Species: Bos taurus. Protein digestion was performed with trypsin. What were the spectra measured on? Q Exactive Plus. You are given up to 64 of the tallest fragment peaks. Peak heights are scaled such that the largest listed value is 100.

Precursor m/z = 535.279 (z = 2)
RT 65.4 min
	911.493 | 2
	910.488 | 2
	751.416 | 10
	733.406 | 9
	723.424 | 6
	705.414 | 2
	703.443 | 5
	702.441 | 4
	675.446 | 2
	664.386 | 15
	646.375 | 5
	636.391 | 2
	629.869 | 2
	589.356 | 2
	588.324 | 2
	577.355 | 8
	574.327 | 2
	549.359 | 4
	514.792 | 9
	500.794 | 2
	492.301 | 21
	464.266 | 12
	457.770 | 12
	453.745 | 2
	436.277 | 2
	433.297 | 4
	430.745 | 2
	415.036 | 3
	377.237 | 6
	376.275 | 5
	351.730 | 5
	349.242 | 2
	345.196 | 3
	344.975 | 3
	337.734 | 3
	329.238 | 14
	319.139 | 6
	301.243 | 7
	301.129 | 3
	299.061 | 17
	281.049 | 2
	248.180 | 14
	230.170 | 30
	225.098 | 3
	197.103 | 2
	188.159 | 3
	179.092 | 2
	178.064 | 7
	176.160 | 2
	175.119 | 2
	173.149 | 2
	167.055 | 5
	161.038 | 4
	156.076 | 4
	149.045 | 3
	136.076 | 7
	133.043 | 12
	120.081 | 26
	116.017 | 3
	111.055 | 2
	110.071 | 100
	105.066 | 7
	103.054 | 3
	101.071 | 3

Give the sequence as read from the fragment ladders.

Given a precursor m/z of 535.279 and a charge of 2+, the neutral mass equals 1068.543 Da.

For the b series, read from the N-terminus and start from a proton (1.007):
b1 377.237: +376.230 = F with the terminal +229.16
b2 464.266: +87.029 = S
b3 577.355: +113.089 = L/I
b4 664.386: +87.031 = S
b5 751.416: +87.030 = S
Delta (MH+ - H2O - last b): 300.12 = maybe H + Y, or N + W; order not shown

That gives [TMT6plex]-FSLSS(300.12 Da); these steps do not settle the rest. Each L may be isoleucine.

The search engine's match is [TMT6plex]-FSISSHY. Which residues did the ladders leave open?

HY accounts for the 300.12 gap (calc. 300.122).
Calculated mass 1068.544 Da; observed 1068.543 Da.

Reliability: good, 90%
Peak labels:
110.07: immonium H
120.08: immonium F
136.08: immonium Y
197.10: int SH-CO
225.10: int SH
230.17: intact tag
301.13: y2-H2O
319.14: y2
349.24: a1
377.24: b1
436.28: a2
464.27: b2
549.36: a3
577.36: b3
636.39: a4
646.38: b4-H2O
664.39: b4
723.42: a5
733.41: b5-H2O
751.42: b5